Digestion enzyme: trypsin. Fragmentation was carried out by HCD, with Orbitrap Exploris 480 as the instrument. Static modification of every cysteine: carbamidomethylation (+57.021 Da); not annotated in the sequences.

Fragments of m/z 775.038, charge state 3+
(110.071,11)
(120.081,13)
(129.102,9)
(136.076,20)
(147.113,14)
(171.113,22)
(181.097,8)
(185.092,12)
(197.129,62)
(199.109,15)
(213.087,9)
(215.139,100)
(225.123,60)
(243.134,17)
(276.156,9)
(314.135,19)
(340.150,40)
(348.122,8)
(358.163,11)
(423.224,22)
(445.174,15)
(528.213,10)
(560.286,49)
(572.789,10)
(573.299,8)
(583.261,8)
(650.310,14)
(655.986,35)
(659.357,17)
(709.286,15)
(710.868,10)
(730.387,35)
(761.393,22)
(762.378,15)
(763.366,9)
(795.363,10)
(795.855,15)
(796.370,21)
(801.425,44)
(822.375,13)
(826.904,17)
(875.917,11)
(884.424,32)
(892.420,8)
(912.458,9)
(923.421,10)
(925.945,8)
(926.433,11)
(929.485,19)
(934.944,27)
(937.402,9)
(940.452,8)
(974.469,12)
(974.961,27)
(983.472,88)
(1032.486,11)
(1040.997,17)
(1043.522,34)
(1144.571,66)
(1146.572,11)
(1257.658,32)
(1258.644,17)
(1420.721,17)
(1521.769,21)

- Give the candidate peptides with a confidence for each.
  ELDPTN[+0.9840]MTYITNQAAVHFEK
Assignment confidence: secure, 99%
Alternative assignments: n/a

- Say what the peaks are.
    215.139 a2
  983.472 y17++
  1144.571 y10
  225.123 b2-H2O
  560.286 y4
  801.425 y7
  340.150 b3-H2O
  730.387 y6
  655.986 y17+++
  1043.522 y9
  884.424 y15++
  1257.658 y11
  934.944 y16++
  974.961 y17-NH3++
  761.393 y13++
  423.224 y3
  171.113 internal-AV
  1521.769 y13
  136.076 immonium Y
  314.135 internal-DPT
  929.485 y8
  826.904 y14++
  659.357 y5
  1040.997 y18++
  243.134 b2
  1420.721 y12
  709.286 internal-PTN[+0.9840]MTY
  445.174 internal-PTN[+0.9840]M
  199.109 internal-PT
  147.113 y1
  120.081 immonium F
  974.469 y17-H2O++
  185.092 internal-DP-CO
  1032.486 y18-NH3++
  926.433 y16-NH3++
  875.917 y15-NH3++
  358.163 b3
  110.071 immonium H
  710.868 y12++
  572.789 y10++
  912.458 y8-NH3
  129.102 y1-H2O
  213.087 internal-DP
  276.156 y2
  925.945 y16-H2O++
  181.097 internal-PT-H2O
  348.122 internal-TN[+0.9840]M